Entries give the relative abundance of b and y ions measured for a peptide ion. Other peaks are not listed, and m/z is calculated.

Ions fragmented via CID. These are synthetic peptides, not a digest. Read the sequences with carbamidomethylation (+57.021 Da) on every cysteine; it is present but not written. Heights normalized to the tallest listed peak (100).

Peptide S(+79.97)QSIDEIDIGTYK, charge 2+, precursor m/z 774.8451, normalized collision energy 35
BEGIN PEAKS
• 296.064   12 (b2)
• 310.176   7 (y2)
• 383.096   9 (b3)
• 405.224   1 (y7++)
• 411.224   9 (y3)
• 468.245   46 (y4)
• 469.745   8 (y8++)
• 496.180   9 (b4)
• 527.259   4 (y9++)
• 581.329   31 (y5)
• 583.801   2 (y10++)
• 611.207   9 (b5)
• 627.317   13 (y11++)
• 691.346   8 (y12++)
• 696.356   58 (y6)
• 740.250   9 (b6)
• 809.440   28 (y7)
• 853.334   9 (b7)
• 938.483   20 (y8)
• 968.361   8 (b8)
• 1053.510   100 (y9)
• 1081.445   5 (b9)
• 1138.466   4 (b10)
• 1166.594   10 (y10)
• 1239.514   2 (b11)
• 1253.626   21 (y11)
• 1402.577   4 (b12)
END PEAKS

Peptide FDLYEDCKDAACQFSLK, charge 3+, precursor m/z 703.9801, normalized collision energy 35
BEGIN PEAKS
• 263.103   12 (b2)
• 347.229   5 (y3)
• 376.187   13 (b3)
• 391.697   5 (y6++)
• 427.215   6 (y7++)
• 462.734   2 (y8++)
• 494.297   10 (y4)
• 539.250   6 (b4)
• 584.295   4 (y10++)
• 593.740   6 (b9++)
• 622.356   8 (y5)
• 629.258   13 (b10++)
• 664.310   24 (y11++)
• 668.293   14 (b5)
• 721.824   26 (y12++)
• 744.792   2 (b12++)
• 782.387   23 (y6)
• 783.320   15 (b6)
• 786.345   75 (y13++)
• 808.821   3 (b13++)
• 853.424   17 (y7)
• 867.877   87 (y14++)
• 882.356   6 (b14++)
• 924.461   100 (y8)
• 925.872   40 (b15++)
• 943.350   2 (b7)
• 981.932   17 (y16++)
• 1039.488   3 (y9)
• 1071.445   1 (b8)
• 1257.509   2 (b10)
• 1328.546   2 (b11)
END PEAKS

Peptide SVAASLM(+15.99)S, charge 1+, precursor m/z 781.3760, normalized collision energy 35
BEGIN PEAKS
• 253.085   15 (y2)
• 329.182   3 (b4)
• 366.169   31 (y3)
• 416.214   4 (b5)
• 453.201   32 (y4)
• 524.238   40 (y5)
• 529.298   44 (b6)
• 595.276   100 (y6)
• 676.333   88 (b7)
END PEAKS